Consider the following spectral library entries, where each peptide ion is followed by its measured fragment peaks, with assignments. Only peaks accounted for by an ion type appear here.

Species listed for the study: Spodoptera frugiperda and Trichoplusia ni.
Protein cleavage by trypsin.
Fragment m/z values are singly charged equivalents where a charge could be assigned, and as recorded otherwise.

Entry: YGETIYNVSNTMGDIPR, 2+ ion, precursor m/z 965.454
BEGIN PEAKS
136.076:12 [imm Y]
175.119:6 [y1]
187.072:3 [GE internal]
221.092:11 [b2]
231.099:4 [ET internal]
255.145:4 [y2-NH3]
270.110:5 [GET-H2O internal]
272.171:21 [y2]
288.120:3 [GET internal]
350.135:5 [b3]
385.255:26 [y3]
433.172:13 [b4-H2O]
451.183:6 [b4]
557.304:5 [y5]
688.354:5 [y6]
789.388:6 [y7]
903.445:6 [y8]
990.469:81 [y9]
1203.572:58 [y11]
1349.608:4 [y12-NH3]
1366.639:100 [y12]
1479.735:9 [y13]
END PEAKS
Match confidence: 0.99

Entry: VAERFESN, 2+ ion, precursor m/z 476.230
BEGIN PEAKS
133.061:42 [y1]
143.118:19 [a2]
171.113:12 [b2]
652.313:10 [y5]
704.373:13 [a6]
732.374:33 [b6]
764.327:13 [y6-NH3]
781.348:68 [y6]
819.400:20 [b7]
835.361:44 [y7-NH3]
852.385:100 [y7]
END PEAKS
Match confidence: 0.99